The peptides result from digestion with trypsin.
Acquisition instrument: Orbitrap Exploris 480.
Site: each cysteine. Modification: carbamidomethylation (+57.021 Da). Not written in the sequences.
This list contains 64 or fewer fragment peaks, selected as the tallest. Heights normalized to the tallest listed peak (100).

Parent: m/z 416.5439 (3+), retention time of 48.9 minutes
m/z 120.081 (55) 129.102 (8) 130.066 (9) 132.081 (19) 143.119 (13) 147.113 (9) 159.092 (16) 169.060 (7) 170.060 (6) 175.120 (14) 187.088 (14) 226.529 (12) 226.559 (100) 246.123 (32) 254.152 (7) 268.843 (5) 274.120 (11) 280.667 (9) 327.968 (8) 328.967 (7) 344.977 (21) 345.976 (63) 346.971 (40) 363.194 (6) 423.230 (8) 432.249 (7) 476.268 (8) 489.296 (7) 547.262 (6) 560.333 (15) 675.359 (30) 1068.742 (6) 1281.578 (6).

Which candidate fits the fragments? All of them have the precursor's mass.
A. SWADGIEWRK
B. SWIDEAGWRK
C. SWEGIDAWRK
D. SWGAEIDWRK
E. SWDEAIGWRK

Pick C, SWEGIDAWRK. The b and y ion matches total 3 for A, 3 for B, 6 for C, 3 for D and 3 for E.

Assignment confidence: confident
Fragment matches: {"246.123": "a2", "675.359": "y5", "159.092": "W immonium", "560.333": "y4", "274.120": "b2", "280.667": "y4++", "147.113": "y1", "129.102": "y1-H2O", "489.296": "y3"}